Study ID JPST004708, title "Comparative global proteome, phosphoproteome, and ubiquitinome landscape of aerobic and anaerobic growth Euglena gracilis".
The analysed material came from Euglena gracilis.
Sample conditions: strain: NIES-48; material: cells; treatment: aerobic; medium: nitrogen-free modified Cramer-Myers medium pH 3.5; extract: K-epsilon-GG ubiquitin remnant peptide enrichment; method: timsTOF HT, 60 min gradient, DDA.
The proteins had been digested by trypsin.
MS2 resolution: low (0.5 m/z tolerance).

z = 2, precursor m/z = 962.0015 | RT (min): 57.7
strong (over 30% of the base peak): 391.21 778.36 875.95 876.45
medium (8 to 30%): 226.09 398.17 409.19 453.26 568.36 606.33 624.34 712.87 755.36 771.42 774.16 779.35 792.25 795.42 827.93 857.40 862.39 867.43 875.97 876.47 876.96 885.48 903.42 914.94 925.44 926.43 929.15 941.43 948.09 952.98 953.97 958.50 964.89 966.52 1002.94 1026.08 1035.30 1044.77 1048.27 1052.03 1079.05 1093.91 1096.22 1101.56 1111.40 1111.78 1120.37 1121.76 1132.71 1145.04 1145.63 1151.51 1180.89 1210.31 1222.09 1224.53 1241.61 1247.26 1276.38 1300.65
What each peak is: y8 at 778.36, y9 +F at 925.44, y16++ at 876.45, b4 at 398.17, b6 +IL at 624.34, b7 +F at 771.42, b8 +N at 885.48, b10 +LF at 1145.63, b6-H2O at 606.33, b8-H2O at 867.43, a8 at 857.40, precursor-H2O++ at 952.98, y8 13C at 779.35
Proposed sequence: ATPQILFNLFGTAGDVMK
Confidence: 0.95
Molecular formula: C88H139N21O25S
Theoretical neutral mass: 1921.9972 Da
Bonds covered: 7 of 17
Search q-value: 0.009
Measured neutral mass: 1921.988 Da